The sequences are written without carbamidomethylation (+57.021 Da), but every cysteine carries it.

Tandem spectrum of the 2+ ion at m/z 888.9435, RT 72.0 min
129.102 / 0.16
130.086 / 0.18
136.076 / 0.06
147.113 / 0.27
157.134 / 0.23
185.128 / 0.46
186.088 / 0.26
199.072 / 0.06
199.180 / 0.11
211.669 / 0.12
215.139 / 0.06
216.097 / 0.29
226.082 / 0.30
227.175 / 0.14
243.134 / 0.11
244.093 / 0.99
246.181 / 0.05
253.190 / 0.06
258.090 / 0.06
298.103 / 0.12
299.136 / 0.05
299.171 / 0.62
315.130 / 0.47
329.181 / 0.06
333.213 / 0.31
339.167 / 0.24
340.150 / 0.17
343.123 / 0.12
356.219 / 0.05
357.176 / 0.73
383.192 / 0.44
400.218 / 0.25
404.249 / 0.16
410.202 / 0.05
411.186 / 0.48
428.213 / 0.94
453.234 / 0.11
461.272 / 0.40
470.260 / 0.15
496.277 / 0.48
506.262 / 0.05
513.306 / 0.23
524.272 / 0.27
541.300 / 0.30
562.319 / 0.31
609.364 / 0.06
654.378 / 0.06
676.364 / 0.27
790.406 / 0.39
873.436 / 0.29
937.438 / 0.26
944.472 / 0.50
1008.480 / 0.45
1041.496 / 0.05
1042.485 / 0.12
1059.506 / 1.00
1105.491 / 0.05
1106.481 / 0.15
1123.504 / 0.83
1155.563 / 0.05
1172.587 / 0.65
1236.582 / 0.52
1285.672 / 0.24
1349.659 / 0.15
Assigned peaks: 1059.506 -> y11-64, 244.093 -> int(NE), 428.213 -> b4, 1123.504 -> y11, 357.176 -> int(NEL), 1172.587 -> y12-64, 299.171 -> b3, 1236.582 -> y12, 944.472 -> y10-64, 411.186 -> b4-17, 315.130 -> int(ANE), 185.128 -> b2, 1008.480 -> y10, 461.272 -> y5, 790.406 -> y8, 333.213 -> y3, 562.319 -> y6, 541.300 -> b5, 226.082 -> int(NE-18), 873.436 -> y9-64, 216.097 -> int(NT), 676.364 -> y7, 524.272 -> b5-17, 147.113 -> y1, 937.438 -> y9, 186.088 -> int(AN), 400.218 -> a4, 1285.672 -> y13-64, 339.167 -> int(NEL-18), 157.134 -> a2, 513.306 -> a5, 130.086 -> y1-17, 129.102 -> y1-18, 404.249 -> y4, 1349.659 -> y13, 470.260 -> int(NELL), 1106.481 -> y11-17, 227.175 -> int(LL), 199.180 -> int(LL-28), 243.134 -> int(EL), 654.378 -> b6, 215.139 -> int(EL-28), 410.202 -> b4-18, 356.219 -> int(ELL), 246.181 -> y2, 1105.491 -> y11-18
Leading candidate: LANELLDAM[Oxidation]NNTGASVK
P(correct): 99%
Mods: oxidation on M9
Matched intensity: 87%
Bonds covered: 15 of 16
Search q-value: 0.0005
Neutral mass: 1775.872 Da

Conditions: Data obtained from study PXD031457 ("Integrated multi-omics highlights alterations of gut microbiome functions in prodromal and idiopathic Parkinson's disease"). The sample: organism: human gut metagenome; material: feces; clinical group: idiopathic REM sleep behaviour disorder. For digestion, trypsin was used. For these measurements the instrument was Q Exactive HF.